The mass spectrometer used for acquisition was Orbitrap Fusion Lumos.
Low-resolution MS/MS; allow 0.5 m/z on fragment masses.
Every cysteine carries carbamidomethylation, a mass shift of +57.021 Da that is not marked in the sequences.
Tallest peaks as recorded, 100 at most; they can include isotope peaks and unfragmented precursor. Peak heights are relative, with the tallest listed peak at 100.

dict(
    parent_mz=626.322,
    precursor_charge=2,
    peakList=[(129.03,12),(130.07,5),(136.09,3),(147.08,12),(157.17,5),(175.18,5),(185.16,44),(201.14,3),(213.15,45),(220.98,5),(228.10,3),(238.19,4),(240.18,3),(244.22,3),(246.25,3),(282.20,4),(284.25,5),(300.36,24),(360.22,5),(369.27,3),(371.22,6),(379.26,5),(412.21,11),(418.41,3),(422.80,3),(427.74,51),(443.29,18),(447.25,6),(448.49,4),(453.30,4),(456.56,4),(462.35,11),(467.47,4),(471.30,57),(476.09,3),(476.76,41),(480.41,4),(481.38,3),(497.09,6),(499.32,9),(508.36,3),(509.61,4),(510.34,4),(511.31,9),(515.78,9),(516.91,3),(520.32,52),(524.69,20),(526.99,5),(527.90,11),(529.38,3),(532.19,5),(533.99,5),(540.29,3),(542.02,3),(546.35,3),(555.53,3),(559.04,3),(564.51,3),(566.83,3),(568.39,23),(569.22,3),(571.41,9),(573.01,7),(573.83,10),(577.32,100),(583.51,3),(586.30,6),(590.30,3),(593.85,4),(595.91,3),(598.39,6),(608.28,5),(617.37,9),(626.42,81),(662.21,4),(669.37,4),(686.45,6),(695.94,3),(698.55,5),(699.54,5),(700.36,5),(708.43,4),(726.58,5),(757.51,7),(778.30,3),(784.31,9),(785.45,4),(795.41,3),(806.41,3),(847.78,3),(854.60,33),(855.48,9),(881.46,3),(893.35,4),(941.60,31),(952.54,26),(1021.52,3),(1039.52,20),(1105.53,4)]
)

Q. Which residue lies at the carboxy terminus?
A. Lysine, written K.

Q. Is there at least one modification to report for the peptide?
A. Yes, the peptide has phosphorylation on T8.

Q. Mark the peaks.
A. 577.32 -> prec-H3PO4²⁺; 471.30 -> y9-H3PO4²⁺; 520.32 -> y9²⁺; 427.74 -> y8-H3PO4²⁺; 213.15 -> b2; 185.16 -> a2; 476.76 -> y8²⁺; 854.60 -> y8-H3PO4; 941.60 -> y9-H3PO4; 952.54 -> y8; 300.36 -> b3; 1039.52 -> y9; 443.29 -> y4-H3PO4; 147.08 -> y1; 129.03 -> y1-H2O; 527.90 -> y10-H3PO4²⁺; 617.37 -> prec-H2O²⁺; 571.41 -> y5-H3PO4; 784.31 -> y6; 511.31 -> y9-H2O²⁺; 757.51 -> y7-H3PO4; 686.45 -> y6-H3PO4; 360.22 -> y3; 1105.53 -> b10; 669.37 -> y5; 785.45 -> y6+i; 282.20 -> b3-H2O; 246.25 -> y2; 369.27 -> a4; 583.51 -> b6; 1021.52 -> y9-H2O

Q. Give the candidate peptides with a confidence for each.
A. VLSPADKT[+79.9663]NVK - 0.99

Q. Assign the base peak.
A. m/z 577.32: prec-H3PO4²⁺, the whole peptide after loss of phosphoric acid.

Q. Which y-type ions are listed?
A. y1, y2, y3, y5, y6, y8 and y9.

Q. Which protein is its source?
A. Hemoglobin subunit alpha (HBA1, P69905), residues 2 to 12.

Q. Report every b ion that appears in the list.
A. b2, b3, b6 and b10.